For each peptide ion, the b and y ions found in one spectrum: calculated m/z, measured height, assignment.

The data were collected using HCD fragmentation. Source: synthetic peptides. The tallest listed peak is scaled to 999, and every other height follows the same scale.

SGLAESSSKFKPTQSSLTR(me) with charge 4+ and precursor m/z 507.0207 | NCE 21
<pre>
> 145.061 / 60 [b2]
> 258.145 / 60 [b3]
> 329.182 / 10 [b4]
> 523.286 / 60 [y14+++]
> 566.300 / 180 [y15+++]
> 577.330 / 10 [y5]
> 589.979 / 999 [y16+++]
> 627.674 / 500 [y17+++]
> 646.681 / 330 [y18+++]
> 784.426 / 10 [y14++]
</pre>

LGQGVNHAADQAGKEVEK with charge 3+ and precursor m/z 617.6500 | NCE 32
<pre>
> 147.113 / 200 [y1]
> 171.113 / 190 [b2]
> 276.155 / 90 [y2]
> 299.171 / 120 [b3]
> 345.195 / 40 [y6++]
> 356.193 / 50 [b4]
> 375.224 / 100 [y3]
> 380.714 / 70 [y7++]
> 444.743 / 70 [y8++]
> 455.261 / 20 [b5]
> 482.236 / 50 [b10++]
> 502.256 / 70 [y9++]
> 504.266 / 80 [y4]
> 537.775 / 50 [y10++]
> 546.265 / 30 [b11++]
> 573.293 / 90 [y11++]
> 581.784 / 20 [b12++]
> 632.361 / 30 [y5]
> 641.823 / 160 [y12++]
> 674.342 / 30 [b14++]
> 689.383 / 270 [y6]
> 698.844 / 290 [y13++]
> 706.363 / 40 [b7]
> 738.863 / 40 [b15++]
> 748.379 / 160 [y14++]
> 760.420 / 180 [y7]
> 776.889 / 969 [y15++]
> 777.400 / 849 [b8]
> 788.397 / 50 [b16++]
> 840.919 / 120 [y16++]
> 848.437 / 40 [b9]
> 852.919 / 90 [b17++]
> 869.429 / 999 [y17++]
> 888.479 / 100 [y8]
> 963.464 / 130 [b10]
> 1003.505 / 90 [y9]
> 1074.543 / 190 [y10]
> 1091.523 / 30 [b11]
> 1145.580 / 130 [y11]
> 1162.560 / 20 [b12]
> 1219.581 / 20 [b13]
> 1282.639 / 30 [y12]
</pre>

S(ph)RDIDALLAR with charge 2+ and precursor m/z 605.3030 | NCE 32
<pre>
> 175.119 / 549 [y1]
> 246.156 / 70 [y2]
> 359.240 / 70 [y3]
> 472.324 / 80 [y4]
> 521.804 / 799 [y9++]
> 543.361 / 999 [y5]
> 658.388 / 250 [y6]
> 771.472 / 290 [y7]
> 886.499 / 350 [y8]
</pre>

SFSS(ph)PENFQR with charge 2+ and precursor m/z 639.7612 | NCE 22
<pre>
> 175.119 / 200 [y1]
> 235.108 / 789 [b2]
> 303.178 / 160 [y2]
> 322.140 / 180 [b3]
> 395.696 / 100 [y6++]
> 450.246 / 240 [y3]
> 479.195 / 30 [y7++]
> 489.138 / 110 [b4]
> 522.711 / 859 [y8++]
> 564.289 / 230 [y4]
> 596.245 / 200 [y9++]
> 693.331 / 60 [y5]
> 715.233 / 60 [b6]
> 790.384 / 999 [y6]
> 829.276 / 50 [b7]
> 957.383 / 270 [y7]
> 976.345 / 40 [b8]
> 1044.415 / 799 [y8]
> 1104.403 / 30 [b9]
</pre>